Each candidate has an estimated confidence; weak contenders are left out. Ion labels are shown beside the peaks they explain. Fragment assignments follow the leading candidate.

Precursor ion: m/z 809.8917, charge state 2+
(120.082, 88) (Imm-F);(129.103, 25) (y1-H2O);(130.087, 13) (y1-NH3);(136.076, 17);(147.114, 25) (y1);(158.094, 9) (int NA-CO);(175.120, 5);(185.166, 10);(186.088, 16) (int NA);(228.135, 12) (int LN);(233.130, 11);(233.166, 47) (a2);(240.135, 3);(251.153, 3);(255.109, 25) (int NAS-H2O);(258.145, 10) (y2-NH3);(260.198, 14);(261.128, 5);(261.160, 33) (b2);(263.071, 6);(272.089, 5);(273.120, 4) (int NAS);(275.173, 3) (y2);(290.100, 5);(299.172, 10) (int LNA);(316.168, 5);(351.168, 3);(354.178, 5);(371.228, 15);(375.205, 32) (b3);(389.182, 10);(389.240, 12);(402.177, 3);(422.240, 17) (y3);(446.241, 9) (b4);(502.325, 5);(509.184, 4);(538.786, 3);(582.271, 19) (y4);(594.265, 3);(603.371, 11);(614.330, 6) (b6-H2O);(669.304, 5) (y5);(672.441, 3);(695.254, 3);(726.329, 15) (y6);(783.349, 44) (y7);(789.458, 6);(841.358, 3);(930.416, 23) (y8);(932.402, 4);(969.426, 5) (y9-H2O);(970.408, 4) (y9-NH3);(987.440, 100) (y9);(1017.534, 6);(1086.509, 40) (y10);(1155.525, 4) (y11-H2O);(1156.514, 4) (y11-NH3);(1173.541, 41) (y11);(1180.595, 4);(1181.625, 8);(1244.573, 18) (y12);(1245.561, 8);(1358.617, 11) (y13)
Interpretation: FLNASVGFGGSC(+57.02)FQK
Confidence: 99%
Modified residues: carbamidomethylation on C12 | Chemical formula: C73H107N19O21S | Mass error: +4.9 ppm | Share of listed intensity explained: 77% | Bond coverage: 13 of 14 | Residues whose order the peaks leave open: F1-L2

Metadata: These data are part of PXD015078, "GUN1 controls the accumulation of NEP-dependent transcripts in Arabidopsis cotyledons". The sample comes from Arabidopsis thaliana. Recorded for this sample: strain: Col-0; genotype: wild type; material: seedlings (cotyledons); treatment: none (no lincomycin); time: 6 days after sowing; extract: soluble protein fraction. The digestion used trypsin. Spectra were acquired on Q Exactive.